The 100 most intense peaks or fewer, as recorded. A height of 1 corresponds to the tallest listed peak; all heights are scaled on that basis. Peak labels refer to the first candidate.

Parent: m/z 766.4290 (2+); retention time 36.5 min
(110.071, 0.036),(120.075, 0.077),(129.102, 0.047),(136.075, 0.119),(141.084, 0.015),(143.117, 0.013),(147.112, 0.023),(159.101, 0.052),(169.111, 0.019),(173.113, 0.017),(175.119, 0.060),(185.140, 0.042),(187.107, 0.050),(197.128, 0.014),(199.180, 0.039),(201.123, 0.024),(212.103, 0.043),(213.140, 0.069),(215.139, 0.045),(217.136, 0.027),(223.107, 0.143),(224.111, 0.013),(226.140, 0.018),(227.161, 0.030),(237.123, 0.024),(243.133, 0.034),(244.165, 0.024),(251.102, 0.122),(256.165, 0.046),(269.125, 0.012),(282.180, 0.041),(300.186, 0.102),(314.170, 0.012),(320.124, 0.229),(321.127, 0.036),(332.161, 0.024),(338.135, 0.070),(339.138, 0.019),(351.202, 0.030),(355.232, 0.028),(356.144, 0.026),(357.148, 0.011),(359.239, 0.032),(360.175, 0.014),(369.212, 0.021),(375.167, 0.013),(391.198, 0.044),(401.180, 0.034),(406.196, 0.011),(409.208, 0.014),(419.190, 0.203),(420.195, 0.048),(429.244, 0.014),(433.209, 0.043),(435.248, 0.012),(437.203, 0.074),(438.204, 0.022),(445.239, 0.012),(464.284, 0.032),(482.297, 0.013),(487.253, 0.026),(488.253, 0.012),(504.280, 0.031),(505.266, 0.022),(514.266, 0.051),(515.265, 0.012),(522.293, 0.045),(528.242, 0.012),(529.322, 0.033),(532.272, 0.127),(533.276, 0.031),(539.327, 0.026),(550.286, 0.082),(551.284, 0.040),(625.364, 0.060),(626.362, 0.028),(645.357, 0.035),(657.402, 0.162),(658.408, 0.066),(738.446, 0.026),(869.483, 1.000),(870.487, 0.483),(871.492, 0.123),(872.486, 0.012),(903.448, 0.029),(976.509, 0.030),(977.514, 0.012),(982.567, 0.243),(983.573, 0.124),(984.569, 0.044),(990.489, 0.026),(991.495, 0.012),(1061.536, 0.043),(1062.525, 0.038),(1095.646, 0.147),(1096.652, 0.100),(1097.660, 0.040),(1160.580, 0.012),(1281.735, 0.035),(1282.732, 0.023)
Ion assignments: 136.075 = imm. Y | 175.119 = y1 | 187.107 = SV internal | 223.107 = a2 | 224.111 = a2 M+1 | 251.102 = b2 | 320.124 = b3-H2O | 321.127 = b3-H2O M+1 | 338.135 = b3 | 339.138 = b3 M+1 | 355.232 = GIAL internal | 359.239 = y3 | 409.208 = a4 | 419.190 = b4-H2O | 420.195 = b4-H2O M+1 | 435.248 = y8^2+ | 437.203 = b4 | 438.204 = b4 M+1 | 522.293 = a5 | 532.272 = b5-H2O | 533.276 = b5-H2O M+1 | 539.327 = y10-H2O^2+ | 550.286 = b5 | 645.357 = b6-H2O | 657.402 = y6 | 658.408 = y6 M+1 | 869.483 = y8 | 870.487 = y8 M+1 | 871.492 = y8 M+2 | 982.567 = y9 | 983.573 = y9 M+1 | 984.569 = y9 M+2 | 1095.646 = y10 | 1096.652 = y10 M+1 | 1097.660 = y10 M+2
Proposed peptides:
1) SYSVLIPDQGIALR (0.99)
Molecular formula: C69H114N18O21; Source protein: 2-Cys peroxiredoxin BAS1, chloroplastic (GSMUA_80150.1, A0A804K8D1); Location: 185-198

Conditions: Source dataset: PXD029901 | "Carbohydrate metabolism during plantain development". Organism of origin: Musa AAB Group. Sample details: material: fruit pulp; extract: phenol extraction, ammonium acetate precipitation, tryptic digest. Proteins were digested with trypsin. The spectra were recorded on Q Exactive.